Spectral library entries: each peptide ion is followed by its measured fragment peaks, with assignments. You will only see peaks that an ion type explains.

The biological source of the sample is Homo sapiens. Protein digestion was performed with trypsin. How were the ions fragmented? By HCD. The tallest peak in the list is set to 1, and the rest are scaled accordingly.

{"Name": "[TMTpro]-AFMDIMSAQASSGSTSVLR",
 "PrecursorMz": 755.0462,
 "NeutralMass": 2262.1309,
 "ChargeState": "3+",
 "peaks": [[120.081,0.172,"Imm-F"],[159.076,0.068,"int SA"],[175.119,0.164,"y1"],[200.102,0.051,"int AQ"],[201.069,0.059,"int MS-H2O"],[219.079,0.037,"int MS"],[247.074,0.040,"int MD"],[287.135,0.034,"int SAQ"],[288.202,0.042,"y2"],[305.215,0.032,"whole tag"],[376.252,0.086,"b1"],[474.302,0.033,"y4"],[523.320,0.148,"b2"],[575.349,0.035,"y5"],[654.360,0.083,"b3"],[662.381,0.047,"y6"],[719.403,0.158,"y7"],[769.387,1.000,"b4"],[806.434,0.157,"y8"],[854.476,0.037,"a5"],[875.457,0.031,"y9-H2O"],[882.470,0.431,"b5"],[893.465,0.387,"y9"],[946.492,0.045,"y10-H2O"],[964.503,0.293,"y10"],[1013.512,0.092,"b6"],[1075.534,0.056,"y11-NH3"],[1082.532,0.051,"b7-H2O"],[1092.561,0.128,"y11"],[1100.543,0.037,"b7"],[1153.565,0.028,"b8-H2O"],[1163.598,0.048,"y12"],[1250.629,0.071,"y13"]]}
Assignment confidence: probable, 90%

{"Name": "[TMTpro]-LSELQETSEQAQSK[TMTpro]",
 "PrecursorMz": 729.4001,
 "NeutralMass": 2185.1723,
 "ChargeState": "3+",
 "peaks": [[171.076,0.122,"int TS-H2O"],[189.087,0.079,"int TS"],[199.071,0.112,"int SE-H2O"],[200.103,0.070,"int QA"],[217.082,0.120,"int SE"],[240.098,0.125,"int QE-H2O"],[242.150,0.082,"int LQ"],[258.108,0.189,"int QE"],[305.216,0.195,"whole tag"],[324.705,0.056,"y3-H2O++"],[345.140,0.061,"int SEQ"],[390.306,0.071,"a1"],[418.300,0.228,"b1"],[451.322,0.534,"y1"],[505.333,0.145,"b2"],[538.354,0.849,"y2"],[606.382,0.058,"a3"],[634.375,1.000,"b3"],[648.406,0.158,"y3-H2O"],[649.387,0.208,"y3-NH3"],[666.412,0.388,"y3"],[719.439,0.089,"y4-H2O"],[720.428,0.087,"y4-NH3"],[737.449,0.390,"y4"],[747.459,0.726,"b4"],[847.522,0.078,"a5"],[848.477,0.061,"y5-NH3"],[865.506,0.091,"y5"],[875.518,0.519,"b5"],[976.559,0.057,"a6"],[1004.560,0.343,"b6"],[1087.598,0.056,"b7-H2O"],[1105.605,0.119,"b7"],[1174.633,0.059,"b8-H2O"],[1192.636,0.054,"b8"],[1321.681,0.066,"b9"]]}
Assignment confidence: secure, 99%